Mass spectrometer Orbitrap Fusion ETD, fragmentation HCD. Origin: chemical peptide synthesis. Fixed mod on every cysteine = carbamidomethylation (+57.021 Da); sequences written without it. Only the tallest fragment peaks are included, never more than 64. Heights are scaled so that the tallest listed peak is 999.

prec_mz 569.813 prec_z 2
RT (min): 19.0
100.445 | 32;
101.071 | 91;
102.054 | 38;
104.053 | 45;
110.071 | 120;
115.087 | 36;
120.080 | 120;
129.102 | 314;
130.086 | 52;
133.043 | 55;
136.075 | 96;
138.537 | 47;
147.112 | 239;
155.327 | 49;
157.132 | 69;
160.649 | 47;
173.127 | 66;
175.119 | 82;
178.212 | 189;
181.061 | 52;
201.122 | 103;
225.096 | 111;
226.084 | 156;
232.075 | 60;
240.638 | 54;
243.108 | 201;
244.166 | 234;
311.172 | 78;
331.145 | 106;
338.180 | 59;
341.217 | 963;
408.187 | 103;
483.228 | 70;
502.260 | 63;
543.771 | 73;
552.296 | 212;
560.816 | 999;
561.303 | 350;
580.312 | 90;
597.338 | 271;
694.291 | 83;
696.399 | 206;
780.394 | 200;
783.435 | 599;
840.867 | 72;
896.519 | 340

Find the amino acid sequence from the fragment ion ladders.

At charge 2+, a precursor m/z of 569.813 gives a neutral mass of 1137.611 Da.

y series (read from the C-terminus; start 19.018, water plus a proton):
y1 147.112: +128.094 = K
y2 244.166: +97.054 = P
y3 341.217: +97.051 = P
y5 597.338: +256.121 = tentatively Q + Q
y6 696.399: +99.061 = V
y7 783.435: +87.036 = S
y8 896.519: +113.084 = L/I
Going from the last y ion to the whole peptide (MH+): 242.10 = a gap, perhaps N + Q

Combined: {242.10}LSV{256.121}PPK. These steps give only the mass of each gap. Leu and Ile weigh the same, so both are written L.

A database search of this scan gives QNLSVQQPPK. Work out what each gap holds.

- QN: calculated 242.102, observed 242.10
- QQ: calculated 256.117, observed 256.121
Whole peptide: calculated 1137.614 Da, measured 1137.611.

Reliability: 99%
Fragment annotation: 147.112 -> y1, 244.166 -> y2, 341.217 -> y3, 597.338 -> y5, 696.399 -> y6, 783.435 -> y7, 896.519 -> y8, 243.108 -> b2, 129.102 -> y1-H2O, 130.086 -> y1-NH3, 580.312 -> y5-NH3, 225.096 -> b2-H2O, 226.084 -> b2-NH3, 338.180 -> b3-H2O, 780.394 -> b7-H2O, 101.071 -> a1, 561.303 -> precursor-NH3²⁺, 173.127 -> internal LS-CO, 201.122 -> internal LS